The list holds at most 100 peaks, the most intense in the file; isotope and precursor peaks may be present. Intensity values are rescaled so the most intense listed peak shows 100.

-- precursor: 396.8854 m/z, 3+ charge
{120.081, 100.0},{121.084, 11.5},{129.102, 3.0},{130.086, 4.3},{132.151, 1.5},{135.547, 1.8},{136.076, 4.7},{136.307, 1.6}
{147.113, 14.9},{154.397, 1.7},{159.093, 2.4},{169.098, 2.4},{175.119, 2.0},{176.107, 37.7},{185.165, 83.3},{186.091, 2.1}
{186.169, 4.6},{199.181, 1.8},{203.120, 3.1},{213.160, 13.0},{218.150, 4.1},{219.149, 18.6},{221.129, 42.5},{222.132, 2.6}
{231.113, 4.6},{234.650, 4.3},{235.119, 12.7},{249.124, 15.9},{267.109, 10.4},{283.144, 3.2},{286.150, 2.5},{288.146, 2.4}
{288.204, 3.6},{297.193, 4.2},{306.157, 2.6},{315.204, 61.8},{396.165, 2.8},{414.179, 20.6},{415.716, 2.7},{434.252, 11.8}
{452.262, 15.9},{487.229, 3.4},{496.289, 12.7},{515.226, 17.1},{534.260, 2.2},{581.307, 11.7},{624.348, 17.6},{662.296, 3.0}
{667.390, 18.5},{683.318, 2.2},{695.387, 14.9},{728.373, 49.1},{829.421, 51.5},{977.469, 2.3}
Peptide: LVFTFEHPAK - almost certain, 99%
Molecular formula: C58H85N13O14
Calculated mass: 1187.6339 Da
Error: +0.4 ppm
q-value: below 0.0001
Protein: Protein arginine N-methyltransferase (LOC113492573, A0A7E5VC63)
Protein positions: 521-530
Organism: Trichoplusia ni
What each peak is:
- immonium F, 120.081
- immonium F iso1, 121.084
- y1-18, 129.102
- y1-17, 130.086
- y1, 147.113
- internal PA, 169.098
- a2, 185.165
- a2 iso1, 186.169
- b2, 213.160
- y2, 218.150
- internal FT-28, 221.129
- internal FT-28 iso1, 222.132
- internal FT-18, 231.113
- internal HP, 235.119
- internal FT, 249.124
- internal EH, 267.109
- y3-18, 297.193
- internal HPA, 306.157
- y3, 315.204
- internal FEH-18, 396.165
- internal FEH, 414.179
- y4-18, 434.252
- y4, 452.262
- internal TFEH, 515.226
- y5, 581.307
- y6, 728.373
- y7, 829.421

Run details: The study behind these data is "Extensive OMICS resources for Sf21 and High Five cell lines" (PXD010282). The study covers Spodoptera frugiperda and Trichoplusia ni. Experimental condition: strain: High Five; material: cells; extract: tryptic peptides, high pH reversed-phase prefractionated; method: MaxQuant Andromeda peak list, HCD FTMS. Proteins were subjected to digestion with trypsin. Multiply charged fragments may be listed at their singly charged m/z, since the data were charge-deconvoluted.